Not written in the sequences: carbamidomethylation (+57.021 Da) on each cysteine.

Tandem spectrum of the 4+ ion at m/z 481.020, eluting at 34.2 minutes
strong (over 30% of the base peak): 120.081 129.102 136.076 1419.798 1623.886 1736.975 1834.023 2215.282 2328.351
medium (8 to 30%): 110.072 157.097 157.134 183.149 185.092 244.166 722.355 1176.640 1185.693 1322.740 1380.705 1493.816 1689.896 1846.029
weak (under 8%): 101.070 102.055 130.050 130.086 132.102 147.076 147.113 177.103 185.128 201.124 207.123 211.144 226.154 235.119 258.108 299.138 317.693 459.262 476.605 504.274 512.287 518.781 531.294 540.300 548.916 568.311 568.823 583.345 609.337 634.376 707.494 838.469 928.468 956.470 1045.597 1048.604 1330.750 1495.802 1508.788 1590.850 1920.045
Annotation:
- y1, 147.113
- y2, 244.166
- y9, 1185.693
- y10, 1322.740
- y11, 1419.798
- y13, 1623.886
- y14, 1736.975
- y15, 1834.023
- y15(4+), 459.262
- b2, 185.092
- y1-H2O, 129.102
- y1-NH3, 130.086
- y2-H2O, 226.154
- a2, 157.097
- internal PI-CO, 183.149
- internal PH-CO, 207.123
- internal PI, 211.144
- internal PH, 235.119
- internal PIGFP, 512.287
- H immonium, 110.072
- F immonium, 120.081
- Y immonium, 136.076
Top hit: SPIGFPHKRPHFLYPK
Chance of being right: 0.99
Not ruled out: nothing close
Modifications: none
Elemental formula: C94H137N25O19
Taxon: Mus musculus
Observed mass: 1920.051 Da

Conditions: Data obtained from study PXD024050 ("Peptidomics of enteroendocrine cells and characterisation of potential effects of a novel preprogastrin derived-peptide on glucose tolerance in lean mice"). Species of origin: Mus musculus. Protease treatment was omitted before the peptides were measured. Instrument: Q Exactive.